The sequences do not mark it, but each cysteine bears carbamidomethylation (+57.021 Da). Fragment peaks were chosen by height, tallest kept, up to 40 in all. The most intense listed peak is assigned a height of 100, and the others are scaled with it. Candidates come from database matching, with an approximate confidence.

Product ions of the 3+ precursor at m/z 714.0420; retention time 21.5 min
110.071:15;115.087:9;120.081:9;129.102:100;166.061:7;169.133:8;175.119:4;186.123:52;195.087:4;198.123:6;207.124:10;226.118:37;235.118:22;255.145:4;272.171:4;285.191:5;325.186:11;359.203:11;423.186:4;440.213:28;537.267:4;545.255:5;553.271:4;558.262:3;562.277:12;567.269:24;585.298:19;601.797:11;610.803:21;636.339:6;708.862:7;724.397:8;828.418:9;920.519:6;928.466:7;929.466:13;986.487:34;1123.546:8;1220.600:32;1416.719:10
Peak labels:
175.119  y1
272.171  y2
359.203  y3
585.298  y5
828.418  y8
929.466  y9
986.487  y10
1123.546  y11
562.277  y11^2
1220.600  y12
610.803  y12^2
1416.719  y14
708.862  y14^2
928.466  y18^2
285.191  b3
724.397  b7
920.519  b9
255.145  y2-NH3
553.271  y11-H2O^2
601.797  y12-H2O^2
129.102  a2
186.123  GK internal
195.087  HG internal
198.123  PQ-CO internal
207.124  PH-CO internal
226.118  PQ internal
235.118  PH internal
325.186  PQV internal
440.213  PQVD internal
537.267  PQVDP internal
110.071  immonium H
Plausible peptides:
1) VGKPQVDPVPHGTGSVPESPR (prob. 0.99)
Modifications: none; Chemical formula: C93H150N28O30; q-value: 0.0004; Observed mass: 2139.104 Da; Order not fixed by the main ion series: V1-K3, P4-D7, P8-V9, G14-V16, P17-E18

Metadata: Sample origin: Equus caballus. Sample conditions: material: synovial fluid; extract: ProteoMiner depleted. Proteins were digested with trypsin. Recorded on Q Exactive.